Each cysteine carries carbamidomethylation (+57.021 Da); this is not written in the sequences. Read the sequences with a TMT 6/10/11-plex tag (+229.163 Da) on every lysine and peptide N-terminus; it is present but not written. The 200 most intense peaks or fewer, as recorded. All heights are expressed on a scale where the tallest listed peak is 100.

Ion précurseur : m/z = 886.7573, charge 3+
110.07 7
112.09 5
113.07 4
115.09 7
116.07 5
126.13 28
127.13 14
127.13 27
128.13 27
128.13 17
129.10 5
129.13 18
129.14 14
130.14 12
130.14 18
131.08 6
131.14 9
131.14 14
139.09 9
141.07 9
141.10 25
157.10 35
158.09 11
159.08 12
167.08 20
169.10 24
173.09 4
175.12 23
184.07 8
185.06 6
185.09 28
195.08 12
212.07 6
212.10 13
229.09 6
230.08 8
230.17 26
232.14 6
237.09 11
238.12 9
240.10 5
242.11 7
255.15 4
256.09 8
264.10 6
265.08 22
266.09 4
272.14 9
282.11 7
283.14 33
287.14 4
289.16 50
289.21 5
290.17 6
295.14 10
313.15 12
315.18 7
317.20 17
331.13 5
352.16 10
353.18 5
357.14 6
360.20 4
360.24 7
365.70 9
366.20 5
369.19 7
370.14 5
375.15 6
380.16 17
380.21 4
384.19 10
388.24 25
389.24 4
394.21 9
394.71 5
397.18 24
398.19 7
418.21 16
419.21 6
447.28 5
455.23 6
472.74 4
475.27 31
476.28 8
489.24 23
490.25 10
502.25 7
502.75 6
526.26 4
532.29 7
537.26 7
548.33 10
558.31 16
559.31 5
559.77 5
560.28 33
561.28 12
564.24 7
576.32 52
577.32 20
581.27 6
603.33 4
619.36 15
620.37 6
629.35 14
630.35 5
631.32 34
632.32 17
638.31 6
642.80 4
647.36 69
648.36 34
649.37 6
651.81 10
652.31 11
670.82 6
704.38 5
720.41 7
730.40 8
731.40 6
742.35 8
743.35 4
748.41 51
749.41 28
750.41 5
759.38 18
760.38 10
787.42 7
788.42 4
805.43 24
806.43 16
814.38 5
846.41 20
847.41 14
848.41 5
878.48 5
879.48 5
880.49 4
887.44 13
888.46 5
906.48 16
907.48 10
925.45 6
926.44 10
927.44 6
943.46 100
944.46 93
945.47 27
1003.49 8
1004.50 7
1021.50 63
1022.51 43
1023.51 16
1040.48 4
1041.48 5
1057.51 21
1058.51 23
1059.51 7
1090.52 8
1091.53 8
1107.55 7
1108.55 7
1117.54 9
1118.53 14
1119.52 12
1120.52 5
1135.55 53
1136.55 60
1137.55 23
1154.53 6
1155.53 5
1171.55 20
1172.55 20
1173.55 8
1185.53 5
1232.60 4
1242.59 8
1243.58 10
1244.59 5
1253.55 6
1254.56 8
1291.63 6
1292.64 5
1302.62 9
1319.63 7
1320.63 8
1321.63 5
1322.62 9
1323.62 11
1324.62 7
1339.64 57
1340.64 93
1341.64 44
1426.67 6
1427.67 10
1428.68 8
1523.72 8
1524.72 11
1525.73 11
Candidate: SASTATGTDNPSPANNPSQAAAEGGR
How sure: confident
Runners-up: nothing close
Chemical formula: C103[13C]4H173N34[15N]O44
Share of listed intensity explained: 81%
From protein: E3 ubiquitin-protein ligase Iruka (Iru, Q9VHI7)
Observed mass: 2657.250 Da
Residues whose order the peaks leave open: none
Ions assigned:
m/z 175.12: y1+
m/z 232.14: y2+
m/z 289.16: y3+
m/z 418.21: y4+
m/z 489.24: y5+
m/z 560.28: y6+
m/z 631.32: y7+
m/z 759.38: y8+
m/z 846.41: y9+
m/z 943.46: y10+
m/z 1057.51: y11+
m/z 1171.55: y12+
m/z 1242.59: y13+
m/z 1339.64: y14+
m/z 1426.67: y15+
m/z 1523.72: y16+
m/z 317.20: b1+
m/z 388.24: b2+
m/z 475.27: b3+
m/z 576.32: b4+
m/z 647.36: b5+
m/z 748.41: b6+
m/z 805.43: b7+
m/z 906.48: b8+
m/z 1021.50: b9+
m/z 1135.55: b10+
m/z 1232.60: b11+
m/z 1319.63: b12+
m/z 158.09: y1-NH3+
m/z 272.14: y3-NH3+
m/z 742.35: y8-NH3+
m/z 925.45: y10-H2O+
m/z 1040.48: y11-NH3+
m/z 1154.53: y12-NH3+
m/z 1322.62: y14-NH3+
m/z 558.31: b4-H2O+
m/z 629.35: b5-H2O+
m/z 730.40: b6-H2O+
m/z 787.42: b7-H2O+
m/z 888.46: b8-H2O+
m/z 1003.49: b9-H2O+
m/z 1117.54: b10-H2O+
m/z 1118.53: b10-NH3+
m/z 289.21: a1+
m/z 360.24: a2+
m/z 447.28: a3+
m/z 548.33: a4+
m/z 619.36: a5+
m/z 720.41: a6+
m/z 878.48: a8+
m/z 1107.55: a10+
m/z 1291.63: a12+
m/z 131.08: internal AS-CO
m/z 141.07: internal AS-H2O
m/z 141.10: internal PA-CO
m/z 157.10: internal PS-CO
m/z 159.08: internal AS
m/z 167.08: internal PS-H2O
m/z 169.10: internal PA
m/z 173.09: internal TA
m/z 185.09: internal PS
m/z 212.10: internal NP
m/z 229.09: internal NN
m/z 230.08: internal DN
m/z 283.14: internal PAN
m/z 287.14: internal SQA
m/z 295.14: internal PSQ-H2O
m/z 313.15: internal PSQ
m/z 331.13: internal TDN
m/z 353.18: internal PSPA
m/z 375.15: internal TGTD
m/z 384.19: internal PSQA
m/z 397.18: internal PANN
m/z 455.23: internal PSQAA
m/z 526.26: internal PSQAAA
m/z 581.27: internal PSPANN
m/z 112.09: immonium R-NH3
m/z 230.17: whole tag
m/z 126.13: reporter ion
m/z 127.13: reporter ion
m/z 127.13: reporter ion
m/z 128.13: reporter ion
m/z 128.13: reporter ion
m/z 129.13: reporter ion
m/z 129.14: reporter ion
m/z 130.14: reporter ion
m/z 130.14: reporter ion
m/z 131.14: reporter ion
m/z 131.14: reporter ion
m/z 290.17: y3+ isotope
m/z 389.24: b2+ isotope
m/z 398.19: internal PANN isotope
m/z 419.21: y4+ isotope
m/z 476.28: b3+ isotope
m/z 490.25: y5+ isotope
m/z 559.31: b4-H2O+ isotope
m/z 561.28: y6+ isotope
m/z 577.32: b4+ isotope
m/z 620.37: a5+ isotope
m/z 630.35: b5-H2O+ isotope
m/z 632.32: y7+ isotope
m/z 648.36: b5+ isotope
m/z 649.37: b5+ 2nd isotope
m/z 731.40: b6-H2O+ isotope
m/z 743.35: y8-NH3+ isotope
m/z 749.41: b6+ isotope
m/z 750.41: b6+ 2nd isotope
m/z 760.38: y8+ isotope
m/z 788.42: b7-H2O+ isotope
m/z 806.43: b7+ isotope
m/z 847.41: y9+ isotope
m/z 848.41: y9+ 2nd isotope
m/z 879.48: a8+ isotope
m/z 880.49: a8+ 2nd isotope
m/z 907.48: b8+ isotope
m/z 944.46: y10+ isotope
m/z 945.47: y10+ 2nd isotope
m/z 1004.50: b9-H2O+ isotope
m/z 1022.51: b9+ isotope
m/z 1023.51: b9+ 2nd isotope
m/z 1041.48: y11-NH3+ isotope
m/z 1058.51: y11+ isotope
m/z 1059.51: y11+ 2nd isotope
m/z 1108.55: a10+ isotope
m/z 1119.52: b10-NH3+ isotope
m/z 1120.52: b10-NH3+ 2nd isotope
m/z 1136.55: b10+ isotope
m/z 1137.55: b10+ 2nd isotope
m/z 1155.53: y12-NH3+ isotope
m/z 1172.55: y12+ isotope
m/z 1173.55: y12+ 2nd isotope
m/z 1243.58: y13+ isotope
m/z 1244.59: y13+ 2nd isotope
m/z 1292.64: a12+ isotope
m/z 1320.63: b12+ isotope
m/z 1321.63: b12+ 2nd isotope
m/z 1323.62: y14-NH3+ isotope
m/z 1324.62: y14-NH3+ 2nd isotope
m/z 1427.67: y15+ isotope
m/z 1428.68: y15+ 2nd isotope
m/z 1524.72: y16+ isotope
m/z 1525.73: y16+ 2nd isotope

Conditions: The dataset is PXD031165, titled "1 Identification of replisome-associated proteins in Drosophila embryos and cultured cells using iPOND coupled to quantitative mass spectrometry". Taxon: Drosophila melanogaster. Sample details: extract: iPOND streptavidin pull-down of EdU-labelled nascent chromatin; multiplexed conditions: EdU pulse and thymidine chase replicates. The protease used was trypsin. Fragmentation | HCD.